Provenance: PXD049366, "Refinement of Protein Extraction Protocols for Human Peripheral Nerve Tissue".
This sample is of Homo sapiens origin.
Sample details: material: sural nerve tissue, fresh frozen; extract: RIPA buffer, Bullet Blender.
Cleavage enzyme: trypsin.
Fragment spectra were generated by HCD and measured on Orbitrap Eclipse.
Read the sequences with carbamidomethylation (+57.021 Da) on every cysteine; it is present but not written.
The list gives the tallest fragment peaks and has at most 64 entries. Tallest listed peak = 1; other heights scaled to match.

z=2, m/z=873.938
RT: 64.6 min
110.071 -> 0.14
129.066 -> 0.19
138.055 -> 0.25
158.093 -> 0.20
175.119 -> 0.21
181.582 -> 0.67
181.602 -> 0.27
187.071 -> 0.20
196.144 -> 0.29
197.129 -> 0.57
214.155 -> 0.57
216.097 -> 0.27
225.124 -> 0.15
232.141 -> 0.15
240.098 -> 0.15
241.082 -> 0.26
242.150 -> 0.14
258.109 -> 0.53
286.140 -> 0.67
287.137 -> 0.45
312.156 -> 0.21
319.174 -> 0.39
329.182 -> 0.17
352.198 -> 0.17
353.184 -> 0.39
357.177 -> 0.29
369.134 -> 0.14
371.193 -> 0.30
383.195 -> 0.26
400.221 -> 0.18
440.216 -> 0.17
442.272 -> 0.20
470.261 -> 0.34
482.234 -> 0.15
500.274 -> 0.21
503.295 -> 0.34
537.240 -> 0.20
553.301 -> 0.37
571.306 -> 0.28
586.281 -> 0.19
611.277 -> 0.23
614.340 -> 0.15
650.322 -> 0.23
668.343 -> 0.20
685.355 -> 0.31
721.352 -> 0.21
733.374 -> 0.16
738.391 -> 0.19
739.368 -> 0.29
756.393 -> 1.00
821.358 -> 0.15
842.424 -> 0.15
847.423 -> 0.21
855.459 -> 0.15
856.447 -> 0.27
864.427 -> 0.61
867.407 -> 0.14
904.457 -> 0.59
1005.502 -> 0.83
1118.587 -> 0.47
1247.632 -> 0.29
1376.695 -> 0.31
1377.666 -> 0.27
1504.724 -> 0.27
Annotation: 158.093: y1-17, 175.119: y1, 214.155: a2, 225.124: b2-17, 232.141: y2, 242.150: b2, 319.174: y3, 329.182: int. ALSG, 352.198: b3-18, 353.184: b3-17, 371.193: int. IQE, 482.234: b4-17, 503.295: y5, 611.277: b5-17, 733.374: y7, 842.424: b7, 847.423: y8, 864.427: p-18^2, 904.457: y9, 1005.502: y10, 1118.587: y11, 1247.632: y12, 1504.724: y14
Candidate peptides: {"QIQEEITGNTEALSGR picked at isotope +1": "highly likely"}
Modified residues: none
Molecular formula: C71H120N22O29
Calculated mass: 1744.8592 Da
Bond coverage: 11 of 15
Stretches of unproven order: Q1-I2, Q3-E4, T10-E11, A12-L13